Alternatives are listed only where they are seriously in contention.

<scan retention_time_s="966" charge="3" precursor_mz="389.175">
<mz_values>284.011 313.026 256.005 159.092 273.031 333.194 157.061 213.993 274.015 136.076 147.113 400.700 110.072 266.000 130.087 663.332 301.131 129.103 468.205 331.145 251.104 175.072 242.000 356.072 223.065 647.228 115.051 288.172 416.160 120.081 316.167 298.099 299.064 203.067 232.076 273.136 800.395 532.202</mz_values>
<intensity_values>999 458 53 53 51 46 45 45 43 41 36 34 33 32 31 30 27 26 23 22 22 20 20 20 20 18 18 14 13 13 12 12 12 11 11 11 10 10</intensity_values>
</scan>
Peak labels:
147.113  y1 +K
333.194  y2 +W
663.332  y5 +C(cam)AV
800.395  y6 +H
400.700  y6++
203.067  b2 +SD
129.103  y1-H2O
130.087  y1-NH3
316.167  y2-NH3
175.072  a2
110.072  Imm-H
136.076  Imm-Y
159.092  Imm-W
Match: SDYHC(cam)AVWK
Assignment confidence: 0.90
Theoretical neutral mass: 1164.5022 Da
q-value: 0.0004
Measured neutral mass: 1164.503 Da

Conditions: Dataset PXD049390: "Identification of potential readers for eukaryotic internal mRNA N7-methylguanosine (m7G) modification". This sample is of Homo sapiens origin. Conditions of this sample: strain: HepG2; material: cell lysate; extract: biotinylated RNA probe streptavidin pull-down; fraction: gel band 03. The proteins had been digested by trypsin. Instrument = Orbitrap Fusion Lumos.